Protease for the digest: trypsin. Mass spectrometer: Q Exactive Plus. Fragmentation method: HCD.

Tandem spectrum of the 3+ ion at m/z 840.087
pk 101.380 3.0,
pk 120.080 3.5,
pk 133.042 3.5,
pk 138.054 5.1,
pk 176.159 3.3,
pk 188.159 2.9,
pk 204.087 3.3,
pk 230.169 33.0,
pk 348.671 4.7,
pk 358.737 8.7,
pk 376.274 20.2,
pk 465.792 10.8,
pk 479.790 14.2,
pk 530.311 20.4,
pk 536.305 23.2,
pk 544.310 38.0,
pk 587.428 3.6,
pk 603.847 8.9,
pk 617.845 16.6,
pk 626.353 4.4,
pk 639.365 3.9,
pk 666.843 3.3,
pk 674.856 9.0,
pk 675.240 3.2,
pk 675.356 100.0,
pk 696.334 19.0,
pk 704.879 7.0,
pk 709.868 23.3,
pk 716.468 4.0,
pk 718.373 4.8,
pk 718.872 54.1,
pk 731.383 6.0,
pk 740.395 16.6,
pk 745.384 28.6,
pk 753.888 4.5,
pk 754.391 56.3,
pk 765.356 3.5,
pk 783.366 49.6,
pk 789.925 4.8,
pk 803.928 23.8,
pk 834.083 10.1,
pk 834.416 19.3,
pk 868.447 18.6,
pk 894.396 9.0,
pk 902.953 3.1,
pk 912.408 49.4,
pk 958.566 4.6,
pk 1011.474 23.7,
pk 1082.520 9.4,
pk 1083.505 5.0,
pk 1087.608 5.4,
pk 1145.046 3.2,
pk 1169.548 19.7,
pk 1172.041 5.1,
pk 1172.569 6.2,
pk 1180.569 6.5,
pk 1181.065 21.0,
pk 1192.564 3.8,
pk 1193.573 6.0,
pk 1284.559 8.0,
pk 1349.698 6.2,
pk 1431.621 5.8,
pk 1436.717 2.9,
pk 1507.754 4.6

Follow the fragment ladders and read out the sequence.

The precursor ion at m/z 840.087 carries charge 3+, so its neutral mass is 2517.239 Da.

Take water plus a proton (19.018) as the start and read the y series from the C-terminus:
y1 376.274: +357.256 = K(+229.16)
y2 536.305: +160.031 = C(+57.02)
y3 696.334: +160.029 = C(+57.02)
y4 783.366: +87.032 = S
y5 912.408: +129.042 = E
y6 1011.474: +99.066 = V
y7 1082.520: +71.046 = A
y8 1169.548: +87.028 = S
y9 1284.559: +115.011 = D
y10 1431.621: +147.062 = F
Whole peptide (MH+) minus the last y ion: 1086.63 = a gap (residues unknown)

b series (read from the N-terminus; start 1.007, a proton):
b1 587.428: +586.421 = K(+229.16) with the terminal +229.16
b2 716.468: +129.040 = E
b 958.566: +242.098 = a gap (could be N + Q, in either order)
b 1087.608: +129.042 = E
b 1349.698: +262.090 = a gap (could be D + F, or M + M, in either order)
b 1436.717: +87.019 = S
b 1507.754: +71.037 = A

Sequence with mass gaps: [+229.1629]-K[+229.1629]E[242.098 Da]EFDSAVESC[+57.0215]C[+57.0215]K[+229.1629].

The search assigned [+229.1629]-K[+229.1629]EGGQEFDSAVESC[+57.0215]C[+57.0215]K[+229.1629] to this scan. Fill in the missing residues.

242.098 = GGQ (calculated 242.102)
Calculated mass 2517.245 Da; observed 2517.239 Da.

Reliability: confident
Fragment assignments: y1 (376.27) | y2 (536.31) | y3 (696.33) | y3(2+) (348.67) | y4 (783.37) | y5 (912.41) | y6 (1011.47) | y7 (1082.52) | y8 (1169.55) | y9 (1284.56) | y10 (1431.62) | b1 (587.43) | b2 (716.47) | b2(2+) (358.74) | b5 (958.57) | b5(2+) (479.79) | b6 (1087.61) | b6(2+) (544.31) | b7(2+) (617.85) | b8 (1349.70) | b8(2+) (675.36) | b9 (1436.72) | b9(2+) (718.87) | b10 (1507.75) | b10(2+) (754.39) | b11(2+) (803.93) | b12(2+) (868.45) | y4-18 (765.36) | y5-18 (894.40) | b8-17(2+) (666.84) | b9-18(2+) (709.87) | b10-18(2+) (745.38) | b13-18(2+) (902.95) | precursor-18(3+) (834.08) | precursor-17(3+) (834.42) | immonium F (120.08) | immonium C(cam) (133.04) | tag ion (230.17)